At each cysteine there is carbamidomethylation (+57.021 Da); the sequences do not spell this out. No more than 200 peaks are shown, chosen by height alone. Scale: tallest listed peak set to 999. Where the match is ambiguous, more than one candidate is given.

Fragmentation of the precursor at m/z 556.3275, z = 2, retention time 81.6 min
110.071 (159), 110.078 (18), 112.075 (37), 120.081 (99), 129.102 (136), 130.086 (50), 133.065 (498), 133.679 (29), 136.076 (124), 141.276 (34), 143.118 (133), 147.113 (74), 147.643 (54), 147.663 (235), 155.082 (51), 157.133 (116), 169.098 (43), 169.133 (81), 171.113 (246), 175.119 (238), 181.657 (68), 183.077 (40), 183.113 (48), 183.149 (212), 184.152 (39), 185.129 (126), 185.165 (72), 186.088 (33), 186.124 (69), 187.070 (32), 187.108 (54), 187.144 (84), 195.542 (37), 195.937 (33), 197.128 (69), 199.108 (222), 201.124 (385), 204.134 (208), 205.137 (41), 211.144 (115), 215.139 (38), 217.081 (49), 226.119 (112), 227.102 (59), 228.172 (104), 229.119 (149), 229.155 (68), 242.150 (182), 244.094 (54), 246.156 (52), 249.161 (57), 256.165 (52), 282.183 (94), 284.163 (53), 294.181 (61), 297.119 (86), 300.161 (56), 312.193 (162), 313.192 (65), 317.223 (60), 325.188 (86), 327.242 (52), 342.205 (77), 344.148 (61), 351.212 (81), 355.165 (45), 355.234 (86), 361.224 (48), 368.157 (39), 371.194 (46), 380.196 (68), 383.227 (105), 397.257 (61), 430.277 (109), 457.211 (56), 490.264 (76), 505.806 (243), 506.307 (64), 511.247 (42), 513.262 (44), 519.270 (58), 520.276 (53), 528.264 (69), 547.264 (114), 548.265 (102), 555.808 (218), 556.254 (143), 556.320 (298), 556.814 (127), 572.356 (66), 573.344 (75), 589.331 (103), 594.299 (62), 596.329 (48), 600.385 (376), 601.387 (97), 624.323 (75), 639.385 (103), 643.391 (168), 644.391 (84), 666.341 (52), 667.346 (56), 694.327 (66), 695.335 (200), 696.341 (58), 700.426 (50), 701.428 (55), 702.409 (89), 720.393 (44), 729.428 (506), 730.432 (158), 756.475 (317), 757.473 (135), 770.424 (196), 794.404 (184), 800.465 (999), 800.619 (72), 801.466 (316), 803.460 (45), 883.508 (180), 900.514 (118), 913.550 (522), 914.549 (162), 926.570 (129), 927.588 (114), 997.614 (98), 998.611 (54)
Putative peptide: TPLAEGLLAAR
Conf.: 99%
Calculated mass: 1110.6397 Da; Precursor mass error: +0.7 ppm; Matched intensity: 33%; Bond coverage: 8 of 10; Protein's organism: Mycobacterium tuberculosis; Measured neutral mass: 1110.640 Da
Ions assigned: 800.465 y8; 913.550 y9; 729.428 y7; 600.385 y6; 801.466 y8 iso1; 171.113 a2; 505.806 y10++; 175.119 y1; 199.108 b2; 914.549 y9 iso1; 312.193 b3; 730.432 y7 iso1; 430.277 y4; 383.227 b4; 601.387 y6 iso1; 282.183 internal PLA; 355.234 a4; 506.307 y10++ iso1; 294.181 b3-H2O; 246.156 y2; 256.165 internal LAA; 371.194 internal LAEG

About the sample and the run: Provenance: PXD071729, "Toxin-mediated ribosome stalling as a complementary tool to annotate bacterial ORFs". The sample analysed here came from Mycobacterium tuberculosis H37Rv. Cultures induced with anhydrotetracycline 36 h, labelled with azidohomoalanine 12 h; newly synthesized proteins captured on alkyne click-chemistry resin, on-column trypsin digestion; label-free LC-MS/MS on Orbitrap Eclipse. Digestion enzyme: trypsin. What were the spectra measured on? Orbitrap Eclipse.